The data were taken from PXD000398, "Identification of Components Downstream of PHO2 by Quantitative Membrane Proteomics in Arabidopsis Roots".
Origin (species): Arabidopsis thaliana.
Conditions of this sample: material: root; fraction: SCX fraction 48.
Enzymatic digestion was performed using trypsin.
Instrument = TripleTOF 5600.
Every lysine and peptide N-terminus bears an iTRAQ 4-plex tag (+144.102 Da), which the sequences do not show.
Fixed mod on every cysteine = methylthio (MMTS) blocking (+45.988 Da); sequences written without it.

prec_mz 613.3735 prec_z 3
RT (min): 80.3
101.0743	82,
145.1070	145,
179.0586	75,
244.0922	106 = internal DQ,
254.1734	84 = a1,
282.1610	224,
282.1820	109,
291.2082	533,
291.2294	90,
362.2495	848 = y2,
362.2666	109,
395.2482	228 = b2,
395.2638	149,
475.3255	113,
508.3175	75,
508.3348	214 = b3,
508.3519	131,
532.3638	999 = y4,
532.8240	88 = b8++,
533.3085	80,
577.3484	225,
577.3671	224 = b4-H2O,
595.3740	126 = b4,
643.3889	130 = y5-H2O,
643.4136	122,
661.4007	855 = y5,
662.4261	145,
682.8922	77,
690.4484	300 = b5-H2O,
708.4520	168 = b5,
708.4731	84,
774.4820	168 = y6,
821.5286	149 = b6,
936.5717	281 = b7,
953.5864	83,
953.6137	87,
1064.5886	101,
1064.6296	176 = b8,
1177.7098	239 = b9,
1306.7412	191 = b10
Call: HIISLLDQIEGIAK (high)
Theoretical neutral mass: 1837.0917 Da; Mass error: +3.8 ppm; Explained intensity: 66%; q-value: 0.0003; Neutral mass: 1837.099 Da; Order taken from the database: H1-I2, G11-I12, A13-K14